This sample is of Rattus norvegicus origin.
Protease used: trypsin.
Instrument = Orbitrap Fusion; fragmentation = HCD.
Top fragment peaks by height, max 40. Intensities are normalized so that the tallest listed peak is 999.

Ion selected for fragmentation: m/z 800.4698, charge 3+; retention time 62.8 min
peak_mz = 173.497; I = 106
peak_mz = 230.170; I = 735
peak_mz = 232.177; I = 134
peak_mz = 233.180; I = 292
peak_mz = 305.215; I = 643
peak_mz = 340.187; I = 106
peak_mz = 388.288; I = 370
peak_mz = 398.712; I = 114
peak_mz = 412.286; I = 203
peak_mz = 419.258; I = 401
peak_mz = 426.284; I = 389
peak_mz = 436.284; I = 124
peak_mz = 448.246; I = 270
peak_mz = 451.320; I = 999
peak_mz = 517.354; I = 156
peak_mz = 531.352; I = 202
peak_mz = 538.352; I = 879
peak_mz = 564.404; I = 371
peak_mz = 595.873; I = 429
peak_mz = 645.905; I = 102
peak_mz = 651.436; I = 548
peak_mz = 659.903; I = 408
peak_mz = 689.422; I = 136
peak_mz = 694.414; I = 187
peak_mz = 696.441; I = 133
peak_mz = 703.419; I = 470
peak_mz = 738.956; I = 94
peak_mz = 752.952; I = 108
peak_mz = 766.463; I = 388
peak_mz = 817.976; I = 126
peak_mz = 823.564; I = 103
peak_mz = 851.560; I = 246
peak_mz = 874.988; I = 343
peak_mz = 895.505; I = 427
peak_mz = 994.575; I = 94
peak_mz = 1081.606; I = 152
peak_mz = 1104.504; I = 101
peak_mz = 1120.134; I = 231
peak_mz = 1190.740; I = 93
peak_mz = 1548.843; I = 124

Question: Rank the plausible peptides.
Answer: [TMTpro]-NK[TMTpro]PLEQSVEDLSK[TMTpro]
Estimated confidence: very high

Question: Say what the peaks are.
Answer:
- 305.215: cleaved tag
- 340.187: int(PLE)
- 419.258: b1+
- 426.284: b2++
- 451.320: y1+
- 531.352: b4++
- 538.352: y2+
- 595.873: b5++
- 651.436: y3+
- 659.903: b6++
- 694.414: b7-H2O++
- 703.419: b7++
- 752.952: b8++
- 766.463: y4+
- 823.564: a2+
- 851.560: b2+
- 874.988: b10++
- 895.505: y5+
- 994.575: y6+
- 1081.606: y7+
- 1190.740: b5+
- 1548.843: y11+

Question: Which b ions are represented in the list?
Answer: b1, b2, b4, b5, b6, b7, b8 and b10.

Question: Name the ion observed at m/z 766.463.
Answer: The identity of the m/z 766.463 peak is y4+: the last 4 residues (DLSK), charge 1+.